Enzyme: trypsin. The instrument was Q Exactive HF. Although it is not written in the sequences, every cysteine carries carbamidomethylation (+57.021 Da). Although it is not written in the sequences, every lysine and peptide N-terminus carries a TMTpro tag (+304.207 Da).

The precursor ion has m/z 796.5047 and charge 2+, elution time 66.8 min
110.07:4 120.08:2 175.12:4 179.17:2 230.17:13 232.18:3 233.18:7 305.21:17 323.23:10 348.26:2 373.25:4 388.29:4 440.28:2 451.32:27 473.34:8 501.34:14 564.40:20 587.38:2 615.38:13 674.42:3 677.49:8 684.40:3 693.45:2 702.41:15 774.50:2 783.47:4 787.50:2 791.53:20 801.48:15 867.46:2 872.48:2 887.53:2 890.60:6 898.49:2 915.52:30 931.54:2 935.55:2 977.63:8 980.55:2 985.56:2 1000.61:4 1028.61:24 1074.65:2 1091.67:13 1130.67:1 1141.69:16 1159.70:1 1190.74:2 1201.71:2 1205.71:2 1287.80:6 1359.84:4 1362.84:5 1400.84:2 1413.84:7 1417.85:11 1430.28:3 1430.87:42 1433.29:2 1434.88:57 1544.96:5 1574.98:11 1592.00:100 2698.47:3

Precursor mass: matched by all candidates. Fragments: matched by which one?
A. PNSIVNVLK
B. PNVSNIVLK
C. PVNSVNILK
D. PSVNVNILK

Best fit: C

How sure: 99%
Ion assignments: 305.21 = intact tag | 451.32 = y1 | 473.34 = a2 | 501.34 = b2 | 564.40 = y2 | 587.38 = a3 | 615.38 = b3 | 674.42 = a4 | 677.49 = y3 | 684.40 = b4-H2O | 702.41 = b4 | 774.50 = y4-NH3 | 783.47 = b5-H2O | 787.50 = parent-H2O++ | 791.53 = y4 | 801.48 = b5 | 887.53 = a6 | 890.60 = y5 | 898.49 = b6-NH3 | 915.52 = b6 | 977.63 = y6 | 1000.61 = a7 | 1028.61 = b7 | 1074.65 = y7-NH3 | 1091.67 = y7 | 1141.69 = b8 | 1190.74 = y8 | 1592.00 = parent